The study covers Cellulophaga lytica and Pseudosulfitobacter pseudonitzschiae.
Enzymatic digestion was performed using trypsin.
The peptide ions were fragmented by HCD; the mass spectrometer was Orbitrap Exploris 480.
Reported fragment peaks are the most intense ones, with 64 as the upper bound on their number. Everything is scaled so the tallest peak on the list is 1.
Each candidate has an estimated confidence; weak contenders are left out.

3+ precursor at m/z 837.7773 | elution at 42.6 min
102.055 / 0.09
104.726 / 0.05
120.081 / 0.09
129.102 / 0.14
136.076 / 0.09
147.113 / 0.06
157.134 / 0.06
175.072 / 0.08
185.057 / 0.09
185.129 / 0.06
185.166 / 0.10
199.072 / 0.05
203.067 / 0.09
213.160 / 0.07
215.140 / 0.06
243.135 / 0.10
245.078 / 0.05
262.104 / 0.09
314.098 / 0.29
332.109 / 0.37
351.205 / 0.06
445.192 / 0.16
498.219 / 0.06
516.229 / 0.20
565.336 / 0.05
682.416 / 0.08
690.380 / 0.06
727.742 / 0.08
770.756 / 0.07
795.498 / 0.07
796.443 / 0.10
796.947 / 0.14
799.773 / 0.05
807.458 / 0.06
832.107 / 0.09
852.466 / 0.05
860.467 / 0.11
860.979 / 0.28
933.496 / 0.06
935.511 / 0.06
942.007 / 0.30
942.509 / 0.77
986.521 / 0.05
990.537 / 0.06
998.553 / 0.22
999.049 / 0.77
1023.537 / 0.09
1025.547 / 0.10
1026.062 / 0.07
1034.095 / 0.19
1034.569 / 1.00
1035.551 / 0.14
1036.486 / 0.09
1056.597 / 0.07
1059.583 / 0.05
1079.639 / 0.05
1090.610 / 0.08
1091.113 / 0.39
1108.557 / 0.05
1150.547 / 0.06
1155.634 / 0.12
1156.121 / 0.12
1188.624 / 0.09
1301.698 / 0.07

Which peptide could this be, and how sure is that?
DSELALYQANRVKSELETLGFK
Certainty: very high

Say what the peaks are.
mz,ion
332.109,b3
942.007,y16++
314.098,b3-H2O
998.553,y17++
516.229,b5
445.192,b4
129.102,y1-H2O
796.947,y14++ iso1
860.467,y15++
796.443,y14++
1025.547,y18-NH3++
136.076,Y immonium
203.067,b2
120.081,F immonium
832.107,parent-NH3+++
185.057,b2-H2O
1023.537,y9
102.055,E immonium
1090.610,y19++
175.072,a2
498.219,b5-H2O
351.205,y3
147.113,y1
807.458,y7
933.496,y16-NH3++
565.336,y5

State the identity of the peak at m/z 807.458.
m/z 807.458 is assigned as y7, that is, the last 7 residues (LETLGFK), charge 1+.

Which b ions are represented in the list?
b2, b3, b4 and b5.